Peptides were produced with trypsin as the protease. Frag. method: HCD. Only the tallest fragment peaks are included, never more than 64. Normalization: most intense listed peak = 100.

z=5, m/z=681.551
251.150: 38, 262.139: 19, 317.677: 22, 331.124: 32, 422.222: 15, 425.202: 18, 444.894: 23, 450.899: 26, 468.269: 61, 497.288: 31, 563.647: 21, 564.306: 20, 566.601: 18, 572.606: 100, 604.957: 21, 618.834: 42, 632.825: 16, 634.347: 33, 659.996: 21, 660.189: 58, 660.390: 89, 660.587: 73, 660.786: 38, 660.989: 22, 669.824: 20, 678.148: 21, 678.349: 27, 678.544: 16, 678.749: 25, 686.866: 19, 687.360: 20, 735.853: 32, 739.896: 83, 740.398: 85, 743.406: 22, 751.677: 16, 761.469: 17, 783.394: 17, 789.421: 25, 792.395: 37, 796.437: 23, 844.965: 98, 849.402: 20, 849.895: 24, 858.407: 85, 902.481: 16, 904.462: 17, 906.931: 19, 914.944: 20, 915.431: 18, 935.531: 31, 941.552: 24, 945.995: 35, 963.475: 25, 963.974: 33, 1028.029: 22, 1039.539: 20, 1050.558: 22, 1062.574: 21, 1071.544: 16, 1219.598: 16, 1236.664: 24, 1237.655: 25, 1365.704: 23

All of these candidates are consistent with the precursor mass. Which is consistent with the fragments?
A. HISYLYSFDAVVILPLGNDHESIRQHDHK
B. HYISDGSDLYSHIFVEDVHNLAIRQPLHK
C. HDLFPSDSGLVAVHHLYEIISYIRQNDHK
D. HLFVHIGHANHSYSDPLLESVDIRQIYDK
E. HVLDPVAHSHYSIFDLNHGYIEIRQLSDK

D: HLFVHIGHANHSYSDPLLESVDIRQIYDK. Count the b and y ions that match: 1 for A, 0 for B, 0 for C, 24 for D and 1 for E.

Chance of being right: 99%
Assignments: 262.139 is y2+, 425.202 is y3+, 935.531 is y7+, 468.269 is y7++, 1050.558 is y8+, 1236.664 is y10+, 618.834 is y10++, 1365.704 is y11+, 739.896 is y12++, 796.437 is y13++, 844.965 is y14++, 563.647 is y14+++, 902.481 is y15++, 945.995 is y16++, 251.150 is b2+, 497.288 is b4+, 634.347 is b5+, 317.677 is b5++, 450.899 is b12+++, 858.407 is b15++, 572.606 is b15+++, 906.931 is b16++, 604.957 is b16+++, 963.475 is b17++, 849.402 is b15-H2O++, 849.895 is b15-NH3++, 678.148 is precursor-NH3^5, 678.349 is precursor-NH3^5 13C, 678.544 is precursor-NH3^5 13C2, 678.749 is precursor-NH3^5 13C3, 740.398 is y12++ 13C, 963.974 is b17++ 13C